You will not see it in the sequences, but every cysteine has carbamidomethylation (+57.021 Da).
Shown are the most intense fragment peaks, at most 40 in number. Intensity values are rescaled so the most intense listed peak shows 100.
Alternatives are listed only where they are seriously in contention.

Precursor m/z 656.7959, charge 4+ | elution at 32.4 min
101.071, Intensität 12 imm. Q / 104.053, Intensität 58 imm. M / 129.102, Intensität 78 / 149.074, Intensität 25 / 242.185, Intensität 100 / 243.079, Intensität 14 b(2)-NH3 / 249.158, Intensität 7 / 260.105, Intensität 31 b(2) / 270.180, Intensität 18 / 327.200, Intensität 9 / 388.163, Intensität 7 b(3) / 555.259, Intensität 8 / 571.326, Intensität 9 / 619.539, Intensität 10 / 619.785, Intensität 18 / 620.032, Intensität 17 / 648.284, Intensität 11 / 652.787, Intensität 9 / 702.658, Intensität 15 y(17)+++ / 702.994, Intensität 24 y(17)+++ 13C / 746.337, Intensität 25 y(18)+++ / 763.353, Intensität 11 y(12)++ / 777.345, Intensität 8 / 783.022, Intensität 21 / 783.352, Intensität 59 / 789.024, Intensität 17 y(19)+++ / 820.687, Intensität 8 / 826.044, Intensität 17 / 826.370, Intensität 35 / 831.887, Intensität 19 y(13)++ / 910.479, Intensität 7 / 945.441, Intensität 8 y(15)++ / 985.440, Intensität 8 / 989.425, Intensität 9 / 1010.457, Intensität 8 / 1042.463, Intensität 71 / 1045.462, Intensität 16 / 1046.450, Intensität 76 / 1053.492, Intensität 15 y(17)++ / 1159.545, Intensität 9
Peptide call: MQQMSEQVHTLREEKECSMSR
Conf.: highly likely
Formula: C103H174N34O38S4; Theoretical neutral mass: 2623.1611 Da; Matched intensity: 28%; Backbone bonds with an ion: 6 of 20; Organism: Homo sapiens; Observed mass: 2623.154 Da

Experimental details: Sample organism: Homo sapiens. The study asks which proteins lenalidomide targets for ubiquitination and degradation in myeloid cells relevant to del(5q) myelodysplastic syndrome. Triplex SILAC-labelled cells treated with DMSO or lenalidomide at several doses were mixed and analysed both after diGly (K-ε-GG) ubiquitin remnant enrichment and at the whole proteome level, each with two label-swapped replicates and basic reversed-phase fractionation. Sample conditions: extract: whole proteome; method: triplex SILAC (light/medium/heavy), basic reversed-phase fractionation, Q Exactive; silac mix: light lenalidomide 1 uM, medium lenalidomide 10 uM, heavy DMSO; fraction: 20. The digest was prepared with trypsin. Ions fragmented via HCD.